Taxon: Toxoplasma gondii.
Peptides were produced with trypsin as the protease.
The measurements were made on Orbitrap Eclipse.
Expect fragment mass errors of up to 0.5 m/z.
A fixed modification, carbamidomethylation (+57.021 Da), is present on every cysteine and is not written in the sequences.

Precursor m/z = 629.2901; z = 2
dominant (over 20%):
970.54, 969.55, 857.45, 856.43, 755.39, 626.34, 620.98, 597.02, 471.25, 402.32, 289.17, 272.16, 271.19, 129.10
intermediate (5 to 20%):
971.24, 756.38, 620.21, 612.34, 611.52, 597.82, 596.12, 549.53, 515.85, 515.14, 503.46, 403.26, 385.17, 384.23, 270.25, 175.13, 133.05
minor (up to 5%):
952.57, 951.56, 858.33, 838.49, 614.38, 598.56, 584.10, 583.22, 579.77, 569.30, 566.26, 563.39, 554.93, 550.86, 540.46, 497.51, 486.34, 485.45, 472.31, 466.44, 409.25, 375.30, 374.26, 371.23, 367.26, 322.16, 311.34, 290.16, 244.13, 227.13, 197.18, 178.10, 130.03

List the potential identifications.
CKLTEGCSFR, near certain

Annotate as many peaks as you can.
{"133.05": "a(1)", "175.13": "y(1)", "271.19": "b(2)-H2O", "272.16": "b(2)-NH3", "289.17": "b(2)", "322.16": "y(2)", "374.26": "a(3)", "384.23": "b(3)-H2O", "402.32": "b(3)", "403.26": "b(3) isotope", "409.25": "y(3)", "503.46": "b(4)", "549.53": "y(9)(2+)", "569.30": "y(4)", "614.38": "b(5)-H2O", "620.21": "parent-H2O(2+)", "626.34": "y(5)", "755.39": "y(6)", "756.38": "y(6) isotope", "838.49": "y(7)-H2O", "856.43": "y(7)", "857.45": "y(7) isotope", "951.56": "y(8)-H2O", "952.57": "y(8)-NH3", "969.55": "y(8)", "970.54": "y(8) isotope"}

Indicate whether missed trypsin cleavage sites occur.
After K2; 1 in total.